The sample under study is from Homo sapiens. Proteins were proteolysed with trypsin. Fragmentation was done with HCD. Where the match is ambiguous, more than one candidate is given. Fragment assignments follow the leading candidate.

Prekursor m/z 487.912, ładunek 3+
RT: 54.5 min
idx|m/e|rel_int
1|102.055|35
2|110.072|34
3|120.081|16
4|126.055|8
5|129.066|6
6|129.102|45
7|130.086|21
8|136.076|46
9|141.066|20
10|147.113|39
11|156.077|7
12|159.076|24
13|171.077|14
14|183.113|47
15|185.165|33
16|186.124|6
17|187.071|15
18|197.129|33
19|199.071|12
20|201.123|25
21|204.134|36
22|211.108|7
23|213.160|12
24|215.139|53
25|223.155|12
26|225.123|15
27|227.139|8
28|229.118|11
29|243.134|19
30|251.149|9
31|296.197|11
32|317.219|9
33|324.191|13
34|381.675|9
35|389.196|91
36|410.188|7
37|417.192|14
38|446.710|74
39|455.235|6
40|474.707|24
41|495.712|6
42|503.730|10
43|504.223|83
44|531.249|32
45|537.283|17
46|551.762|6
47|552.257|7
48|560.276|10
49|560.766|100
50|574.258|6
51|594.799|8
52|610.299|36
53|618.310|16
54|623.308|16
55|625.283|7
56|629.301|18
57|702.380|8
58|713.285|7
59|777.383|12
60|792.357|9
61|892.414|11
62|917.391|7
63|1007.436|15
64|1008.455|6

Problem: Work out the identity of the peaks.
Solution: 102.055 = a1; 129.102 = y1-H2O; 130.086 = y1-NH3; 147.113 = y1; 159.076 = int(EG-CO); 185.165 = int(LV-CO); 186.124 = y2-H2O; 187.071 = int(EG); 201.123 = int(LD-CO); 204.134 = y2; 213.160 = int(LV); 215.139 = a2; 225.123 = b2-H2O; 229.118 = int(LD); 243.134 = b2; 324.191 = b3-H2O; 389.196 = y7++; 446.710 = y8++; 495.712 = y9-NH3++; 504.223 = y9++; 551.762 = y10-H2O++; 552.257 = y10-NH3++; 560.766 = y10++; 610.299 = y11++; 777.383 = y7; 892.414 = y8; 1007.436 = y9

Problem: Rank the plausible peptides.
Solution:
1) ELVLDN(deam)SRSNEGK [99%]

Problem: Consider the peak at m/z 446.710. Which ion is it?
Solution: m/z 446.710, ion y8++, the last 8 residues (NSRSNEGK), charge 2+.

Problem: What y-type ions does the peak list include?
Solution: y1, y2, y7, y8, y9, y10 and y11.